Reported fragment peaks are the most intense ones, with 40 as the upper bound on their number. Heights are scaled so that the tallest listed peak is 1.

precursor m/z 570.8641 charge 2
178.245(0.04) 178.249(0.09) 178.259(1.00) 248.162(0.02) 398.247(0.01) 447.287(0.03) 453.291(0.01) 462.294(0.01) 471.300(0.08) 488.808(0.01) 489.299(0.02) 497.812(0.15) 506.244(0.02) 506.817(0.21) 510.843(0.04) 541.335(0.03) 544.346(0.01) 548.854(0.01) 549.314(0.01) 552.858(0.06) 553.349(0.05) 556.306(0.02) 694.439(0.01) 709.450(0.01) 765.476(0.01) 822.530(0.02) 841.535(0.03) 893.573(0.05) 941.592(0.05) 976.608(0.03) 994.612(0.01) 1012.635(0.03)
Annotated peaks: y2 +TK = 248.162; y8 = 941.592; y8++ = 471.300; y9 +A = 1012.635; y9++ = 506.817; b4 = 453.291; b6 +KQ = 709.450; b7 +L = 822.530; b8 +A = 893.573; b8++ = 447.287; b9 +T = 994.612; b9++ = 497.812; y8-H2O++ = 462.294; b9-H2O = 976.608; b9-H2O++ = 488.808; b9-NH3++ = 489.299; int(PRKQLA) = 694.439
Hits: {"KAPRKQLATK": "secure"}
Modifications: none | Monoisotopic mass: 1139.7139 Da | Cleavages seen: 7 of 9 | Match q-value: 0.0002 | Measured neutral mass: 1139.714 Da | Order not fixed by the main ion series: P3-R4, K5-Q6

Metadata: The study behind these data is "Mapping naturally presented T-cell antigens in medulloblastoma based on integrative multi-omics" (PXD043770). Organism of origin: Homo sapiens. Experimental condition: material: brain tumor tissue; clinical group: medulloblastoma; extract: HLA class I immunoprecipitation (W6/32). The peptides were analyzed without enzymatic digestion. Instrument: Orbitrap Fusion Lumos (fragmentation by CID).